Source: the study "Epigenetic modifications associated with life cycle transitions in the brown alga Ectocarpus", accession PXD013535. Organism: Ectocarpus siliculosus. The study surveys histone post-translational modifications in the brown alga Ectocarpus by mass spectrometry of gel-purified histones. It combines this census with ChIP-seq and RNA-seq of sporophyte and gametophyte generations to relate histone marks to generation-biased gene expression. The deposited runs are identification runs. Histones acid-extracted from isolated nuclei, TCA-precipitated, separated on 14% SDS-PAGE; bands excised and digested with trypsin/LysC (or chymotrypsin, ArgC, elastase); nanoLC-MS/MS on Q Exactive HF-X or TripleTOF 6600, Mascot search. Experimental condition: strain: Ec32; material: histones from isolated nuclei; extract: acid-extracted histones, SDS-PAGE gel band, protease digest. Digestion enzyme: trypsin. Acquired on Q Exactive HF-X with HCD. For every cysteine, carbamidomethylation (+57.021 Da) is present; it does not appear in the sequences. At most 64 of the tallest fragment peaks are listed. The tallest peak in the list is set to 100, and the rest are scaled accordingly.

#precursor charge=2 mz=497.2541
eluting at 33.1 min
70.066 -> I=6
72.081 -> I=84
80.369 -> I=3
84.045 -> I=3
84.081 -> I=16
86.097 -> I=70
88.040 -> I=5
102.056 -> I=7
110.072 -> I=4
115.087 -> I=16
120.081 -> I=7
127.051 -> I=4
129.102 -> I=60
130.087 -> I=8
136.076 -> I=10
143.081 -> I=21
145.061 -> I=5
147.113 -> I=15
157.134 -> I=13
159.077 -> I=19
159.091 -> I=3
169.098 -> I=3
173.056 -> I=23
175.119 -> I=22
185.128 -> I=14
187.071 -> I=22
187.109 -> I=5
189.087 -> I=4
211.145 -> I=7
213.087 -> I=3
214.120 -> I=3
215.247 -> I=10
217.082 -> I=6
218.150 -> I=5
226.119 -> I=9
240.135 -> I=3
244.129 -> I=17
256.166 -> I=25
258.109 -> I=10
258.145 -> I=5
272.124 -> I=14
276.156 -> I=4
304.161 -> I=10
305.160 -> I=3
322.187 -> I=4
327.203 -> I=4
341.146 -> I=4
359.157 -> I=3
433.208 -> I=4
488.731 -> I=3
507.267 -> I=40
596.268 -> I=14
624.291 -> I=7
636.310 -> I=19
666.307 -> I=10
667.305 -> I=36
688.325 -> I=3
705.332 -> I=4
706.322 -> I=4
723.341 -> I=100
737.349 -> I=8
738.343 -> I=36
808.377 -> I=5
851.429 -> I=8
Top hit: AALAAYEER, 99%
Mods: none
Explained intensity: 31%
Backbone bonds with an ion: 7 of 8
From protein: Uncharacterized protein (Esi_0071_0111, D7G657)
Residues: 207-215
Taxon: Ectocarpus siliculosus
Measured neutral mass: 992.494 Da
Identified fragments: [(86.097, "L/I immonium"), (738.343, "y6"), (667.305, "y5"), (256.166, "b3"), (175.119, "y1"), (143.081, "b2"), (115.087, "a2"), (596.268, "y4"), (304.161, "y2"), (136.076, "Y immonium"), (851.429, "y7"), (102.056, "E immonium"), (433.208, "y3"), (327.203, "b4"), (84.045, "E-H2O immonium")]
Apparently also in the isolation window: DGVSEGQFR (2+, m/z 497.73): b2 173.056, b3 272.124, y2 322.187, b4 359.157, y4 507.267, y5 636.310, y6 723.341